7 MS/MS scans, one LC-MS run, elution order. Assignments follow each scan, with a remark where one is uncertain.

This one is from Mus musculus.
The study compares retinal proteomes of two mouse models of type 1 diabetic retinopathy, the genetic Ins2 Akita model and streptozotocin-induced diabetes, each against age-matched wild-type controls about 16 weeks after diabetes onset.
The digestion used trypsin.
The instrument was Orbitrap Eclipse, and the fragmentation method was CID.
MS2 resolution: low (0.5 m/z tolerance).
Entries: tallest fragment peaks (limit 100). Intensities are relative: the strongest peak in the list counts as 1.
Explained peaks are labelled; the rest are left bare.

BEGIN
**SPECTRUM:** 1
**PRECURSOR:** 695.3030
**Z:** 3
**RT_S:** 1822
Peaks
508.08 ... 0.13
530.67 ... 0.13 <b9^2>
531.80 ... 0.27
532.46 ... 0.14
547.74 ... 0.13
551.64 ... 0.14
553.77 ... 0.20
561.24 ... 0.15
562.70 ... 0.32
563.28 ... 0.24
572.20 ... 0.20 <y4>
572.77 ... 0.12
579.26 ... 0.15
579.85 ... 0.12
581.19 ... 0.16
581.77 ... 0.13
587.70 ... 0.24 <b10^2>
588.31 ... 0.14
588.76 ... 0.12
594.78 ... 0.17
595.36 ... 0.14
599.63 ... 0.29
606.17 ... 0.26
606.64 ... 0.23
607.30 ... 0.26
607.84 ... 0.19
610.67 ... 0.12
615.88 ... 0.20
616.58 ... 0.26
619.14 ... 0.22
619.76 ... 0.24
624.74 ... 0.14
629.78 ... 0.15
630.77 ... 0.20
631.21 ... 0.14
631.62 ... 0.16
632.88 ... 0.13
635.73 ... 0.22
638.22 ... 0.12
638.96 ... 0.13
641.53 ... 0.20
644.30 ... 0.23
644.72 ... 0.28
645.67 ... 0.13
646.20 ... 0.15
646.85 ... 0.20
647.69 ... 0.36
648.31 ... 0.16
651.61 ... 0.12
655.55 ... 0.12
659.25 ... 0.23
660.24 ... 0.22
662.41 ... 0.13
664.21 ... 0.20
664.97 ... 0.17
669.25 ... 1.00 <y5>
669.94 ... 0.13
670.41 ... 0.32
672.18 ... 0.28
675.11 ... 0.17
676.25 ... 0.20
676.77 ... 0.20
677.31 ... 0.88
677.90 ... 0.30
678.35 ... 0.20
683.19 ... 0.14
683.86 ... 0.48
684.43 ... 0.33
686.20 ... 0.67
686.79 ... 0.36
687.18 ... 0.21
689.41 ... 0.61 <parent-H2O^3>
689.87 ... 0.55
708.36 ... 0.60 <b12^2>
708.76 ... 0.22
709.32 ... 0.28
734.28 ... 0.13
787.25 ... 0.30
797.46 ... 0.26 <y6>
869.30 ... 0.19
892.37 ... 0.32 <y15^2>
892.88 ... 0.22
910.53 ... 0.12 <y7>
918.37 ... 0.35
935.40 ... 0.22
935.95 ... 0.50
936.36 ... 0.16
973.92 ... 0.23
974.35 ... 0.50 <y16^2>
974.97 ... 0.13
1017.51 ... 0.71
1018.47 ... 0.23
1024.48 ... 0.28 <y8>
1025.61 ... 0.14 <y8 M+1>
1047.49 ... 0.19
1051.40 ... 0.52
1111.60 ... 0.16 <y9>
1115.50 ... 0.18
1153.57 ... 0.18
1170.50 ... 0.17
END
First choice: HYECSTDHSNLQPYFSR
Assignment confidence: firm, 99%
Modifications: none
Calculated mass: 2082.8854 Da
Intensity explained: 18%

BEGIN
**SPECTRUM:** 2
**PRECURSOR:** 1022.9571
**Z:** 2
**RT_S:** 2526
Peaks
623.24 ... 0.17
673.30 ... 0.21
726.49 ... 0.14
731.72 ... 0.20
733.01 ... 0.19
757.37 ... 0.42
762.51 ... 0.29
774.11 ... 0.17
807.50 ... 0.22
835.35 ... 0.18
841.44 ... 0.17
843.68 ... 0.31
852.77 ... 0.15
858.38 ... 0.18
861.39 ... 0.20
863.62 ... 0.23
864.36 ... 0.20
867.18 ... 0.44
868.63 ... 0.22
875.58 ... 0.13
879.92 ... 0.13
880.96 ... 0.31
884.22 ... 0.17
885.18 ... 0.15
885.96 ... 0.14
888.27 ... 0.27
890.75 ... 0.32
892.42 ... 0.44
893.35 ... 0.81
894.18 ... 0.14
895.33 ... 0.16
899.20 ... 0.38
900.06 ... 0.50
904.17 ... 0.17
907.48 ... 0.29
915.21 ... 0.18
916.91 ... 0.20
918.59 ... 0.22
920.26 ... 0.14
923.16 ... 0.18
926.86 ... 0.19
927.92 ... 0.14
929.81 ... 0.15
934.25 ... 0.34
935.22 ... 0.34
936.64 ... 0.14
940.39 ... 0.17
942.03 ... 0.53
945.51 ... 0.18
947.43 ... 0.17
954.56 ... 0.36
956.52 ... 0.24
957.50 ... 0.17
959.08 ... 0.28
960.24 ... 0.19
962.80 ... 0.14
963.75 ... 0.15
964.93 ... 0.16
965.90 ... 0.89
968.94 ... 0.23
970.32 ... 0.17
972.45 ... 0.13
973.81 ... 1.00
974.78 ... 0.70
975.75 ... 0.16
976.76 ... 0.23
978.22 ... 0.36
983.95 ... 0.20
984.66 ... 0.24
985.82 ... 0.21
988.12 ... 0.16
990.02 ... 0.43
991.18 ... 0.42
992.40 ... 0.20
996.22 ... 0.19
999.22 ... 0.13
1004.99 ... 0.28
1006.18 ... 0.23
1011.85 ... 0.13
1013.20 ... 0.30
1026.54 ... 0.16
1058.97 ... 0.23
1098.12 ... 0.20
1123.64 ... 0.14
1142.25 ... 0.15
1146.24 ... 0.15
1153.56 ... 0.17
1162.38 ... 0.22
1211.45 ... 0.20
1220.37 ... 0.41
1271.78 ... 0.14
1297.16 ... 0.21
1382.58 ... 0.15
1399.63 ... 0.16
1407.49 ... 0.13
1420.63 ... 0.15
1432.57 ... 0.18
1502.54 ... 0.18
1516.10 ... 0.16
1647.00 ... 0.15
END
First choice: none found

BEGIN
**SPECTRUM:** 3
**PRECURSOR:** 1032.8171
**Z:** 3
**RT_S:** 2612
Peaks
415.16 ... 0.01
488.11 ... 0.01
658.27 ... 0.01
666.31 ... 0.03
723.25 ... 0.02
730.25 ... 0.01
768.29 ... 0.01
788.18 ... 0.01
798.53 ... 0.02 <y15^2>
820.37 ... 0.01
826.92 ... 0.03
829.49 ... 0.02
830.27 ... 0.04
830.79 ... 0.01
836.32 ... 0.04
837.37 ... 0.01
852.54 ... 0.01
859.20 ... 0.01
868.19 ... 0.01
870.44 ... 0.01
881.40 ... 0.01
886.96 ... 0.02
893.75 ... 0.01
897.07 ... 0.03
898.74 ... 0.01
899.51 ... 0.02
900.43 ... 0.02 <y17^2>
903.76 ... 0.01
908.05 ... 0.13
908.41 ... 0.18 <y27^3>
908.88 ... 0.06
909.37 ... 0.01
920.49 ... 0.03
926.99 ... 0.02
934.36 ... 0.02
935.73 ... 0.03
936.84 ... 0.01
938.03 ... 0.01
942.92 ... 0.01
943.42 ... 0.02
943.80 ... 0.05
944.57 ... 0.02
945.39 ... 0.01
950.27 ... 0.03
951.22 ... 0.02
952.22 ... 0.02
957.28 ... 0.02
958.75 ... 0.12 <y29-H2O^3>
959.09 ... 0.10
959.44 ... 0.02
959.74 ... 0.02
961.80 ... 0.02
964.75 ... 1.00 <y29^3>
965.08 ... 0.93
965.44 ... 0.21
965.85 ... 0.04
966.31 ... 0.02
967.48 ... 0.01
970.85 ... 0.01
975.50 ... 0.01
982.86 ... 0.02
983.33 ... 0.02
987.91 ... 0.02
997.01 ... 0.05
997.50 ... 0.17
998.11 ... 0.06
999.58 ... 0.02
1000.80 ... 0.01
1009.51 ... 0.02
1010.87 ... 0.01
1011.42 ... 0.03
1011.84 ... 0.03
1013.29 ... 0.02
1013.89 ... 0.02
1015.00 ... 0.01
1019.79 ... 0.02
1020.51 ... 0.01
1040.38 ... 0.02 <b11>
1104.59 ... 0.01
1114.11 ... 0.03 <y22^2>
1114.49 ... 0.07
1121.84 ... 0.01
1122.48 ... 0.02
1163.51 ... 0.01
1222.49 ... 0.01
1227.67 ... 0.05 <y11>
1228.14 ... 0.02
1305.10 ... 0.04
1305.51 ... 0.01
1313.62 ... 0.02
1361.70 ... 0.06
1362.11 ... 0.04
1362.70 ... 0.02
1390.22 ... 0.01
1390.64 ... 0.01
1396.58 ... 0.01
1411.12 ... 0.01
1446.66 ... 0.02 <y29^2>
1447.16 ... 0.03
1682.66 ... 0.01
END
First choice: GFP(ox)GP(ox)P(ox)GPDGLP(ox)GSM(ox)GPP(ox)GTPSVDHGFLVTR
Assignment confidence: speculative, 35%
Not ruled out: GFP(ox)GPP(ox)GP(ox)DGLP(ox)GSM(ox)GPP(ox)GTPSVDHGFLVTR (speculative, 35%)

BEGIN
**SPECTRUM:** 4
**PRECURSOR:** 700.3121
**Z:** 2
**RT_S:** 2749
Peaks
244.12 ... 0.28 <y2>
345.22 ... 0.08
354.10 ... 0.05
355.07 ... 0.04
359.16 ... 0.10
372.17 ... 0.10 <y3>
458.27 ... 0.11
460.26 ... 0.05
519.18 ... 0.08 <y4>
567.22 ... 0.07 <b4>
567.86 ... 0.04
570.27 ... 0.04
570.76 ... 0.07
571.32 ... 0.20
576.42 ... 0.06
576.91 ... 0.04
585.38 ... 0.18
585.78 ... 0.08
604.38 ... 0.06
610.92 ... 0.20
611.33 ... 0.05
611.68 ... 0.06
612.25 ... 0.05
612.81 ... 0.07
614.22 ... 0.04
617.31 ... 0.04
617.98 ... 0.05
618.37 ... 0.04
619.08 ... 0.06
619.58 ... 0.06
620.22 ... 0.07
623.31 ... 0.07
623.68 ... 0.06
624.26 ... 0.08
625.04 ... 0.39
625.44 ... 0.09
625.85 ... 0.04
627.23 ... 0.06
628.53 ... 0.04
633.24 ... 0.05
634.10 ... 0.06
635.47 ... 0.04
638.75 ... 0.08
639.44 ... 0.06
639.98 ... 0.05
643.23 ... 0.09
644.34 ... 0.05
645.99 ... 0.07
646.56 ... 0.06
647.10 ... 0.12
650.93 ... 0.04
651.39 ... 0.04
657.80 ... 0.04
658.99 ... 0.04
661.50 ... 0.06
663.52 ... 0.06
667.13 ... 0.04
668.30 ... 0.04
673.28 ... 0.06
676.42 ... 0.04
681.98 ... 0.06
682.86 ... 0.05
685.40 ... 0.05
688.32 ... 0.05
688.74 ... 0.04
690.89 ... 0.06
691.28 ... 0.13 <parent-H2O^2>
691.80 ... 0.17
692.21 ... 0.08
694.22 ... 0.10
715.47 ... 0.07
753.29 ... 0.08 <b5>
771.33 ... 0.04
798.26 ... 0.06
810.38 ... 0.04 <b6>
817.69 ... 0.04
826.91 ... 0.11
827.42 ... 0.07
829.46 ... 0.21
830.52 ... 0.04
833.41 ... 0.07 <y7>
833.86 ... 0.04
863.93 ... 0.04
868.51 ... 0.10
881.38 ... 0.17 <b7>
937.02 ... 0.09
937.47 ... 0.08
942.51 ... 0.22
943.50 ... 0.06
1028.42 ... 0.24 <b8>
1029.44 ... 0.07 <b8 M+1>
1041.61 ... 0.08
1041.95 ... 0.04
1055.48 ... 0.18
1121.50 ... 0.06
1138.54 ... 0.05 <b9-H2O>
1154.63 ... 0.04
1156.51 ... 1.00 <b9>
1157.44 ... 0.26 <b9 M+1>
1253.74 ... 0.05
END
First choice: HWNEWGAFQPQ
Assignment confidence: firm, 99%
Modifications: none
Calculated mass: 1398.6105 Da
Intensity explained: 29%

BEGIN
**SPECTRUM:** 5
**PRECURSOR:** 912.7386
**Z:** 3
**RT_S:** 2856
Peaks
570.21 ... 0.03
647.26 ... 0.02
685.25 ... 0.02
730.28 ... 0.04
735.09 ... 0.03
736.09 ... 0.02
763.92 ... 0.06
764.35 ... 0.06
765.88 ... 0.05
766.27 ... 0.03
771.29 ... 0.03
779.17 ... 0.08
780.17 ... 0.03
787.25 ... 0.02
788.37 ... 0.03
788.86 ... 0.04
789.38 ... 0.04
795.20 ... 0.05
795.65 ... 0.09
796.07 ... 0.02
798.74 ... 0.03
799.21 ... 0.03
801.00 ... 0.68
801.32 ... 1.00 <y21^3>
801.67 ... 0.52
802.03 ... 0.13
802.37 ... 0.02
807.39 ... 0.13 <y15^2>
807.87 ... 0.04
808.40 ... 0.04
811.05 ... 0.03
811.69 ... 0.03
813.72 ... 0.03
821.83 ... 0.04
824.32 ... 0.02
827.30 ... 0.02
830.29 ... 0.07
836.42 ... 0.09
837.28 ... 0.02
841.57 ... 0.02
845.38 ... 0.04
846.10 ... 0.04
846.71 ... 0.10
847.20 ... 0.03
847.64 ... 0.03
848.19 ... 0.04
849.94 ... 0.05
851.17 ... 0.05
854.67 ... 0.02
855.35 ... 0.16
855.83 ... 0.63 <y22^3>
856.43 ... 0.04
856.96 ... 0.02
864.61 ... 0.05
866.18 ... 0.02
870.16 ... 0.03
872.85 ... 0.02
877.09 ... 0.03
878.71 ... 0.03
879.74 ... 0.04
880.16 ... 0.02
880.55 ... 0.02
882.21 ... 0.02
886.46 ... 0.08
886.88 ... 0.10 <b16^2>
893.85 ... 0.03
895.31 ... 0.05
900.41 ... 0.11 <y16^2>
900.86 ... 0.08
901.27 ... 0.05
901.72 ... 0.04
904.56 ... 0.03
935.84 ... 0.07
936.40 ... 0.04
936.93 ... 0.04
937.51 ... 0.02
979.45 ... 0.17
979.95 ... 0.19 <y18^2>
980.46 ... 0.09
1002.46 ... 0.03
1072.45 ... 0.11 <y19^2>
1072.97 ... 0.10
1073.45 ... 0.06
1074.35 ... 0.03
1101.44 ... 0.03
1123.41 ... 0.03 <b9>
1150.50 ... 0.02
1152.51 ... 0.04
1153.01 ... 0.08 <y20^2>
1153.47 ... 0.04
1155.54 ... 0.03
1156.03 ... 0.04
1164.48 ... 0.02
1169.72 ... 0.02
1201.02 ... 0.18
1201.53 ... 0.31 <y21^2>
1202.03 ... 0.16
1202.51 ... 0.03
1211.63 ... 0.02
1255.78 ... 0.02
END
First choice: GDYPC(cam)WSAWSGSSGHHSNQLLSFR
Assignment confidence: good, 90%
Modifications: carbamidomethylation on C5
Calculated mass: 2735.1935 Da
Intensity explained: 34%

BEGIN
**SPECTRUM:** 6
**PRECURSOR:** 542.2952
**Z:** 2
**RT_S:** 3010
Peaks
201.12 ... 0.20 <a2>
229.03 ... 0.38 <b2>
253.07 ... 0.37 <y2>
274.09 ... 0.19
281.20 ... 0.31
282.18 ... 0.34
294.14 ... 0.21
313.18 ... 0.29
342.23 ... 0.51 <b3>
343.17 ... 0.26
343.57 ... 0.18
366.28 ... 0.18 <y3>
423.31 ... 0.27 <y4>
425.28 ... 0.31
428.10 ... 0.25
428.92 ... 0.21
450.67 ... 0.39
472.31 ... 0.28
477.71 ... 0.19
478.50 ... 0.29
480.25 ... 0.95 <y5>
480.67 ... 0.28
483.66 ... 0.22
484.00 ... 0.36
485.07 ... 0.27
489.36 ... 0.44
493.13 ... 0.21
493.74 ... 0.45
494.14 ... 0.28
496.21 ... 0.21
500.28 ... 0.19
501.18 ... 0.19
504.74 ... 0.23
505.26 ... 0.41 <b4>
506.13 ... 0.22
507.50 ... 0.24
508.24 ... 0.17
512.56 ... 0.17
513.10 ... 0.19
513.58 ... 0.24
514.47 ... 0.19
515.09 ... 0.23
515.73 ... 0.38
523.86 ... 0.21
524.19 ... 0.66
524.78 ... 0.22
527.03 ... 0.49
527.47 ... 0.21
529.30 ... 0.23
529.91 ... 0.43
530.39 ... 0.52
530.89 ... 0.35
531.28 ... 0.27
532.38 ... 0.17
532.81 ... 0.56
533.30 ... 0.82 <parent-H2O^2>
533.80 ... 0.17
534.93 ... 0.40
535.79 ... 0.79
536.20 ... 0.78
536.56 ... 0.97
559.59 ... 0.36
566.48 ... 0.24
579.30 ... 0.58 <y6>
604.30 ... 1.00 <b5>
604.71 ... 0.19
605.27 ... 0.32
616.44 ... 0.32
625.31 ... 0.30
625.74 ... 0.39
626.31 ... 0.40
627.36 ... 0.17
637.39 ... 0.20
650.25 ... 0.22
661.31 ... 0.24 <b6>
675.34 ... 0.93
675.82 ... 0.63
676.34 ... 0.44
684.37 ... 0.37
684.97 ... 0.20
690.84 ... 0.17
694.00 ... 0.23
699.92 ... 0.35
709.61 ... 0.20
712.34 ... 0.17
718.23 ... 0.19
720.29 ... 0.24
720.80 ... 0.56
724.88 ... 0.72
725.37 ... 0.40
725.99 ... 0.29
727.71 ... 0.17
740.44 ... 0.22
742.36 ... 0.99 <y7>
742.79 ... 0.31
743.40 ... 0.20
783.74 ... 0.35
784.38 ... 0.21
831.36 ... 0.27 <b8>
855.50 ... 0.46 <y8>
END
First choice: DLIYVGGLPH
Assignment confidence: firm, 99%
Modifications: none
Calculated mass: 1082.5760 Da
Intensity explained: 22%

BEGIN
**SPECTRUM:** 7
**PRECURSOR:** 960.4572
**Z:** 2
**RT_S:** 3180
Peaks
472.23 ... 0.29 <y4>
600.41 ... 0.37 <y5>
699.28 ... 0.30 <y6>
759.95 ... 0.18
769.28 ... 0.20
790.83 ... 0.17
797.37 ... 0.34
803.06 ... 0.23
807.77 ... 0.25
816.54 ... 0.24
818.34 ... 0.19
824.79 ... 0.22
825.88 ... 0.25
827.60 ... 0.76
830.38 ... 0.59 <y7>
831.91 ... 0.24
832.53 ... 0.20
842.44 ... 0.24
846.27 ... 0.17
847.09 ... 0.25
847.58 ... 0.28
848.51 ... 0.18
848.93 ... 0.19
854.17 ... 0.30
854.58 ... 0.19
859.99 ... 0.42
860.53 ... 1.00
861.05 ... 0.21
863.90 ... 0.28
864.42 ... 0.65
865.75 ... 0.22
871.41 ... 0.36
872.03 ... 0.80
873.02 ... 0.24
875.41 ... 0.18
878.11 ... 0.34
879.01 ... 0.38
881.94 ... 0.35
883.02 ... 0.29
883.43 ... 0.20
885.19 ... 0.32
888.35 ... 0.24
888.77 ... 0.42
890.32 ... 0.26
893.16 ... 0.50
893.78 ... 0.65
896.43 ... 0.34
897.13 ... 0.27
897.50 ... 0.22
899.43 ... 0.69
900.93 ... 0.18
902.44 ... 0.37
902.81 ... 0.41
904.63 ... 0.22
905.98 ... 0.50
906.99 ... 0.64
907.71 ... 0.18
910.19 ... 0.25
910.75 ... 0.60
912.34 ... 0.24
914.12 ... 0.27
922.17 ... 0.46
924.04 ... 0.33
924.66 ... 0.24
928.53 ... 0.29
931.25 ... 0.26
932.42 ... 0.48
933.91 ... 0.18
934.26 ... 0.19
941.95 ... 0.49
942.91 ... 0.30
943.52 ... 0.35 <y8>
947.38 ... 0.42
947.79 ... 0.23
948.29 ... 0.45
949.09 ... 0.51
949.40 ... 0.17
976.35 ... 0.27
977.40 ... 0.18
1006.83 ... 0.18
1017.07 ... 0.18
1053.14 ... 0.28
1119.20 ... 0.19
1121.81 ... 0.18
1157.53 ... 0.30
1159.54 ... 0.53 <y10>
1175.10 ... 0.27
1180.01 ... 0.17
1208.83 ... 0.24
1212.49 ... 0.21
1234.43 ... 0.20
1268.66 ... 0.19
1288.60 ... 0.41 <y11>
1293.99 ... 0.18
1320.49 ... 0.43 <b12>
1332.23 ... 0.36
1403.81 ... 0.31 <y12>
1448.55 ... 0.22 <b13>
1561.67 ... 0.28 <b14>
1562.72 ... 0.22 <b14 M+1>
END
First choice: SQGMLDESELMVQLPDK
Assignment confidence: good, 90%
Modifications: none
Calculated mass: 1918.9016 Da
Intensity explained: 13%